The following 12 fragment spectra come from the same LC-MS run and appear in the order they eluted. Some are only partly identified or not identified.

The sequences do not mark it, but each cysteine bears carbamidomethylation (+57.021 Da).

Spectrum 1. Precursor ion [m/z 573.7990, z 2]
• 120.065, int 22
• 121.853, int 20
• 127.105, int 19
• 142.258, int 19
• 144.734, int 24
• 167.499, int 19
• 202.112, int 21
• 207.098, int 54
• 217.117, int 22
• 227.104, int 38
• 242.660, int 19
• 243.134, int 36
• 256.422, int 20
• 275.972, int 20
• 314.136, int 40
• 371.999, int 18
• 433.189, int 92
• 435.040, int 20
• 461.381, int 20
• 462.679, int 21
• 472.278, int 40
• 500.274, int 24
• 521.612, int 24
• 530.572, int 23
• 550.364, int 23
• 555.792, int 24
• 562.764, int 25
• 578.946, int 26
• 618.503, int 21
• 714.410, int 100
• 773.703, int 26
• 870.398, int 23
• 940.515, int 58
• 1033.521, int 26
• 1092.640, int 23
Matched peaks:
120.065,y(1)
207.098,y(2)
243.134,b(2)
314.136,PES internal
433.189,y(4)
472.278,a(4)
500.274,b(4)
714.410,b(6)
940.515,b(8)
1033.521,y(9)
Match: IEKETLPEST
Match confidence: 99%
Bond coverage: 6 of 9
From protein: Mitochondrial acidic protein MAM33 (MAM33, P40513)
Protein's organism: Saccharomyces cerevisiae
Neutral mass: 1145.583 Da

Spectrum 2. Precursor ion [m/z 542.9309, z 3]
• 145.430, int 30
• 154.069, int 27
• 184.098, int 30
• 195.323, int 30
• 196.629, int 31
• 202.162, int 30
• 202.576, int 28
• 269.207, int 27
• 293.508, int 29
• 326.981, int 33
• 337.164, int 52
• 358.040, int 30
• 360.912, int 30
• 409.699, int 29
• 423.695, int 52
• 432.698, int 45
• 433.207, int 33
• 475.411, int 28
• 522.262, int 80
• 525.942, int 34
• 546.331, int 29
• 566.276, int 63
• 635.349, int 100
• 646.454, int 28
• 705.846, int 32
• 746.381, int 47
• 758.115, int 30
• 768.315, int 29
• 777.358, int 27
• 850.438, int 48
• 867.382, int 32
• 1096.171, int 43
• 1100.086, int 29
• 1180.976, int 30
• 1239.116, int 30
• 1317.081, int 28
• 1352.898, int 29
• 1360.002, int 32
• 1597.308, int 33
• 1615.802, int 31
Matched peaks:
337.164,b(3)
423.695,b(7)-H2O(2+)
432.698,b(7)(2+)
522.262,y(4)
635.349,y(5)
746.381,y(6)-NH3
777.358,b(6)
850.438,y(7)
Match: AQHPDK(+100.02)SQLDLM(+15.99)K
Match confidence: 40%
Close rivals: none of these (60%)
Neutral mass: 1625.771 Da

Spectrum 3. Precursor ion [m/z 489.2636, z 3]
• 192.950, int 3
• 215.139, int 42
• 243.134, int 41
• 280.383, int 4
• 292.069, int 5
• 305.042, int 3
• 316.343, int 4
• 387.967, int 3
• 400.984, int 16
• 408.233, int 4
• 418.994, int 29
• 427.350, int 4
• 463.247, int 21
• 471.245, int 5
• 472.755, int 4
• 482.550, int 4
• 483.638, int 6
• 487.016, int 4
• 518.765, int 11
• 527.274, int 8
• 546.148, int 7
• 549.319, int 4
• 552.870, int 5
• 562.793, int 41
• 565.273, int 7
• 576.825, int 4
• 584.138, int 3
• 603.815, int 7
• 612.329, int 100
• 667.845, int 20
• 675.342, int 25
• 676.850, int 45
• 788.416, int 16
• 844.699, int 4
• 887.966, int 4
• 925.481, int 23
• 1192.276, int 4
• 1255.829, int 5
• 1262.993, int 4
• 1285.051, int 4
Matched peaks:
215.139,a(2)
243.134,b(2)
463.247,y(8)(2+)
518.765,y(9)-NH3(2+)
527.274,y(9)(2+)
562.793,y(10)(2+)
603.815,y(11)-NH3(2+)
612.329,y(11)(2+)
667.845,y(12)-H2O(2+)
675.342,y(6)
676.850,y(12)(2+)
925.481,y(8)
Match: LEVAQHLGENTVR
Match confidence: 99%
Bond coverage: 6 of 12
From protein: ATP synthase subunit beta, mitochondrial (ATP2, P00830)
Protein's organism: Saccharomyces cerevisiae
Neutral mass: 1464.769 Da

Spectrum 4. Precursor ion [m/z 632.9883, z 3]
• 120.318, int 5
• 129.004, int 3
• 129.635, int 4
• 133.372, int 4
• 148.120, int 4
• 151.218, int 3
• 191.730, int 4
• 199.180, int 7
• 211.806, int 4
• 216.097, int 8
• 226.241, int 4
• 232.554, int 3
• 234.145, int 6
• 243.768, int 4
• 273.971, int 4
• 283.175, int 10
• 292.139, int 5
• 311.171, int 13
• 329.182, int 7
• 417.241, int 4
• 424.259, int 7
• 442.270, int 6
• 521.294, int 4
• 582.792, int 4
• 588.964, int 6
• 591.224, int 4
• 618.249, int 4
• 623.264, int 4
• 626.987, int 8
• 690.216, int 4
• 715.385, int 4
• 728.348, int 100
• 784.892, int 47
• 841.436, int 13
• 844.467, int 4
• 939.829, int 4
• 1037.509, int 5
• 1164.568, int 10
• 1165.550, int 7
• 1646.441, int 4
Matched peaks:
216.097,b(3)
234.145,y(2)
292.139,PGH internal
311.171,b(4)-H2O
329.182,b(4)
424.259,b(5)-H2O
442.270,b(5)
582.792,y(10)(2+)
626.987,prec-H2O(3+)
715.385,b(8)-H2O
728.348,y(13)(2+)
784.892,y(14)(2+)
841.436,y(15)(2+)
1164.568,y(10)
Match: GGTILPGHPTCGSSK(+100.02)ISK
Match confidence: 35%
Close rivals: GGTILPGHPTCGSSKISK(+100.02) (5%); none of these (60%)
Neutral mass: 1895.943 Da

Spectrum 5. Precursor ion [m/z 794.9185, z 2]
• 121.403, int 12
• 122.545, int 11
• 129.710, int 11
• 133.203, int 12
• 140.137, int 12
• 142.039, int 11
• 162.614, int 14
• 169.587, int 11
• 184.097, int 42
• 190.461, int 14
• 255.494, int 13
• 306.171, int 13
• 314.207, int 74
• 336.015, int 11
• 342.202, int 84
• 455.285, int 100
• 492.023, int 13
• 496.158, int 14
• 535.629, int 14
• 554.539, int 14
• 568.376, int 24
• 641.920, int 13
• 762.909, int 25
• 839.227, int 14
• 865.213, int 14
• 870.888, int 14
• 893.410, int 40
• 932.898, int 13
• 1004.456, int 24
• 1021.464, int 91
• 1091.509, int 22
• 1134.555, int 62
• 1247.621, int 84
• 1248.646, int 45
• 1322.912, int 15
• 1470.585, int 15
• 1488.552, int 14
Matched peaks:
314.207,a(2)
342.202,b(2)
455.285,b(3)
568.376,b(4)
893.410,y(7)
1021.464,y(8)
1134.555,y(9)
1247.621,y(10)
Match: K(+100.02)LLIQNQDEM(+15.99)LK
Match confidence: 30%
Close rivals: K(+100.02)ILIQNQDEM(+15.99)IK (10%); none of these (60%)
Neutral mass: 1587.822 Da

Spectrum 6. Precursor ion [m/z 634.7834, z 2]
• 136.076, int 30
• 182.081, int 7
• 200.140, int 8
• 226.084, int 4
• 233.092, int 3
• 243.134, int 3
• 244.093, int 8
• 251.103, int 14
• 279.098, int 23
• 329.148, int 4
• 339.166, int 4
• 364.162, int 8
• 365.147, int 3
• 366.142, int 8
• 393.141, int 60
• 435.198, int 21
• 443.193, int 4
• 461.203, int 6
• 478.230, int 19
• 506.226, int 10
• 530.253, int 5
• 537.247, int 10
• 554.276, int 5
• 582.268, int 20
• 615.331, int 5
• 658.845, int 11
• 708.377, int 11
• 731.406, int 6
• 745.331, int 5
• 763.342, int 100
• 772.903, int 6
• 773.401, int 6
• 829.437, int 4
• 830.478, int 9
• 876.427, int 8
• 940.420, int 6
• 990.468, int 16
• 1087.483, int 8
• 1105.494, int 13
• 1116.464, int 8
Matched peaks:
136.076,Y immonium
182.081,y(1)
251.103,a(2)
279.098,b(2)
329.148,y(2)
364.162,PEH internal
365.147,a(3)
393.141,b(3)
435.198,b(7)(2+)
478.230,a(4)
506.226,b(4)
537.247,y(4)
582.268,PEHAF internal
745.331,y(6)-H2O
763.342,y(6)
876.427,y(7)
940.420,b(8)
990.468,y(8)
1087.483,b(9)
1105.494,y(9)
Match: YDNIPEHAFY
Match confidence: 99%
Bond coverage: 8 of 9
From protein: ATP synthase subunit beta, mitochondrial (ATP2, P00830)
Protein's organism: Saccharomyces cerevisiae
Neutral mass: 1267.552 Da

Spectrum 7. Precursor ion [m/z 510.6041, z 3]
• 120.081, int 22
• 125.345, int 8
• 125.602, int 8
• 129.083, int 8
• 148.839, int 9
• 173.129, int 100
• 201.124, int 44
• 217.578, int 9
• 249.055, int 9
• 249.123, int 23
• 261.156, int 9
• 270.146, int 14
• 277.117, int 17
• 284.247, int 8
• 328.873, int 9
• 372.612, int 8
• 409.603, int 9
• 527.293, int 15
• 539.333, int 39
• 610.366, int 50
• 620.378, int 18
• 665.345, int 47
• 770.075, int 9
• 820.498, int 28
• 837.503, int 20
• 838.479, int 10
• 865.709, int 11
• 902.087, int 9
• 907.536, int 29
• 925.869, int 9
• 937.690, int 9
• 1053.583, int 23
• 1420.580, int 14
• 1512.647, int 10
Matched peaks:
120.081,F immonium
173.129,a(2)
201.124,b(2)
249.123,FE-CO internal
277.117,FE internal
527.293,y(10)(2+)
539.333,y(5)
610.366,y(6)
665.345,y(12)(2+)
837.503,y(8)
1053.583,y(10)
Match: SLFEDTNLAAIHAK
Match confidence: 90%
Bond coverage: 5 of 13
From protein: Histone H3 (HHT1, P61830)
Protein's organism: Saccharomyces cerevisiae
Neutral mass: 1528.790 Da

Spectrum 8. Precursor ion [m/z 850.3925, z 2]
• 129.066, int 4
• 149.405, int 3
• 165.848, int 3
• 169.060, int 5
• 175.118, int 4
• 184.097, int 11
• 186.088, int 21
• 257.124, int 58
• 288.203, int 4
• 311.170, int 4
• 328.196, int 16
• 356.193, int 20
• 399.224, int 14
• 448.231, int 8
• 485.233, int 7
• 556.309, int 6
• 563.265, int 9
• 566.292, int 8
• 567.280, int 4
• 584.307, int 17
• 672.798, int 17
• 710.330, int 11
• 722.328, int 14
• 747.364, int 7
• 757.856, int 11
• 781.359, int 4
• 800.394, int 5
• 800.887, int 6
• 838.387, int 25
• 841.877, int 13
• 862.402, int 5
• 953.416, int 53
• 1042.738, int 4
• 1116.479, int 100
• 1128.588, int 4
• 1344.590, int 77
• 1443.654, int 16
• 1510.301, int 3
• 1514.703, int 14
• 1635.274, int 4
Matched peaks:
129.066,GA internal
169.060,b(2)-NH3
175.118,y(1)
186.088,b(2)
257.124,b(3)
288.203,y(2)
328.196,a(4)
356.193,b(4)
399.224,AVK(+100.02) internal
448.231,y(3)
556.309,a(5)
563.265,y(4)
566.292,b(5)-H2O
567.280,b(5)-NH3
584.307,b(5)
672.798,y(10)(2+)
710.330,y(5)
722.328,y(11)(2+)
747.364,b(6)
757.856,y(12)(2+)
781.359,y(6)
838.387,y(7)
841.877,prec-NH3(2+)
862.402,b(7)
953.416,y(8)
1116.479,y(9)
1344.590,y(10)
1443.654,y(11)
1514.703,y(12)
Match: GQAVK(+100.02)YDGAFDCLR
Match confidence: 90%
Bond coverage: 12 of 13
From protein: ADP,ATP carrier protein 2 (PET9, P18239)
Protein's organism: Saccharomyces cerevisiae
Neutral mass: 1698.770 Da

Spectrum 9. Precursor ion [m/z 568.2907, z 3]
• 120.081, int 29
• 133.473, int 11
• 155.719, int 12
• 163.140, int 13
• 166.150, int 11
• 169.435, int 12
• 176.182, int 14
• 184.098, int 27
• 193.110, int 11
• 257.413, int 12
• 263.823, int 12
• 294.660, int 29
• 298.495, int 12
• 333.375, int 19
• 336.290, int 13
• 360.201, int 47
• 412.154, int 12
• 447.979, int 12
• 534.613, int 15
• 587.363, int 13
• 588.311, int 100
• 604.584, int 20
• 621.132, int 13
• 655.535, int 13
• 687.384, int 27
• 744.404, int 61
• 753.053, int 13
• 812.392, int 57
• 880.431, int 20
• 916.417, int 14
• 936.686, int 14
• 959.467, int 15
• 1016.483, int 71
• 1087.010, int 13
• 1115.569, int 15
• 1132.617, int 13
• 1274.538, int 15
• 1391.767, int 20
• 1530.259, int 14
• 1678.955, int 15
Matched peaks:
120.081,F immonium
294.660,y(4)(2+)
360.201,y(3)
588.311,y(4)
687.384,y(5)
744.404,y(6)
812.392,b(7)
959.467,b(8)
1016.483,b(9)
1115.569,b(10)
Match: AVLHFEDFGVK(+100.02)NAR
Match confidence: 40%
Close rivals: none of these (60%)
Neutral mass: 1701.850 Da

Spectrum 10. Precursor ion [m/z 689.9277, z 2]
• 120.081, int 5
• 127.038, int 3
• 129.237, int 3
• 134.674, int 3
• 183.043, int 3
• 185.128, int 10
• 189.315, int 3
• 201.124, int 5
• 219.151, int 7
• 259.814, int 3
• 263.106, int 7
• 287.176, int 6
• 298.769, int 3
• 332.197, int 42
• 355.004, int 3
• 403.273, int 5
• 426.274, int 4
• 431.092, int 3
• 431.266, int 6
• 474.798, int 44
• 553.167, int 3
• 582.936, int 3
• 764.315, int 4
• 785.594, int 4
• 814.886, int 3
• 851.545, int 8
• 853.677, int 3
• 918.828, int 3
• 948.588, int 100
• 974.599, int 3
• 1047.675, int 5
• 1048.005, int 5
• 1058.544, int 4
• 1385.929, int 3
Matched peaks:
120.081,F immonium
185.128,b(2)
332.197,b(3)
403.273,a(4)
426.274,y(9)(2+)
431.266,b(4)
474.798,y(10)(2+)
948.588,y(10)
Match: AIFVPPPIAAAAIK
Match confidence: 85%
Close rivals: none of these (15%)
Bond coverage: 4 of 13
From protein: Succinate--CoA ligase [ADP-forming] subunit alpha, mitochondrial (LSC1, P53598)
Protein's organism: Saccharomyces cerevisiae
Neutral mass: 1377.841 Da

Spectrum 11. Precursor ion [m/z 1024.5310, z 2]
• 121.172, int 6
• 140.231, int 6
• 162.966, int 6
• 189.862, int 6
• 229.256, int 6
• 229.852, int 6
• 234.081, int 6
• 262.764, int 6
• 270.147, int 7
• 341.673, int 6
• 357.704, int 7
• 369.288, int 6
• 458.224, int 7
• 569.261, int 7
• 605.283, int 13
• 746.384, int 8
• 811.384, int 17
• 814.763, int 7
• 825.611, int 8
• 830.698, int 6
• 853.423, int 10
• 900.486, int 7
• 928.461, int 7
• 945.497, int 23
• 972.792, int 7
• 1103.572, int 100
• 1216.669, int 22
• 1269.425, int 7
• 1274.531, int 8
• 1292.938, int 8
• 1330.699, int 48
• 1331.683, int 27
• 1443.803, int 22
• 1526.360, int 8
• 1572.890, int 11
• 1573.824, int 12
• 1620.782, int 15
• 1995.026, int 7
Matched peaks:
270.147,b(3)-H2O
458.224,b(5)-H2O
605.283,b(6)
746.384,y(8)
928.461,b(9)-NH3
945.497,b(9)
1103.572,y(11)
1216.669,y(12)
1330.699,y(13)
1443.803,y(14)
Match: STVSTEINLPFITADASGPK
Match confidence: 60%
Close rivals: none of these (40%)
Neutral mass: 2047.047 Da

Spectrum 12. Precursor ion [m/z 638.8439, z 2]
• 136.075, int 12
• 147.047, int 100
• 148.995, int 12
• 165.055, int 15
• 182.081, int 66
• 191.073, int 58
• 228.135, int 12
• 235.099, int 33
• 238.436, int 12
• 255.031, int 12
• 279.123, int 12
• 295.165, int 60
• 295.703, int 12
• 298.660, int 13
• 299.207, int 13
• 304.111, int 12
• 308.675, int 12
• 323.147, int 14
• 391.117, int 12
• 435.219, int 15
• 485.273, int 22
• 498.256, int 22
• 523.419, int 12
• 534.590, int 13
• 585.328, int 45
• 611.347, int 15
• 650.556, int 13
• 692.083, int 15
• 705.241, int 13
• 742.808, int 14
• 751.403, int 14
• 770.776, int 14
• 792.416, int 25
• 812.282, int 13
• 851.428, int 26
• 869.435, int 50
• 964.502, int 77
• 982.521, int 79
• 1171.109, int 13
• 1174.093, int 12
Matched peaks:
136.075,Y immonium
182.081,y(1)
228.135,b(3)
295.165,y(2)
485.273,b(6)
498.256,PSEAL internal
792.416,y(7)
851.428,b(10)-H2O
869.435,b(10)
964.502,b(11)-H2O
982.521,b(11)
Match: GLGVGTPSEALLY
Match confidence: 90%
Bond coverage: 5 of 12
From protein: Branched-chain-amino-acid aminotransferase, mitochondrial (BAT1, P38891)
Protein's organism: Saccharomyces cerevisiae
Neutral mass: 1275.673 Da

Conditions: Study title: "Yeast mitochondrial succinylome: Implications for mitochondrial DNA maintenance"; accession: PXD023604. Taxonomy: Saccharomyces cerevisiae. The protease used was trypsin. Instrument and fragmentation method: LTQ Orbitrap Elite, HCD.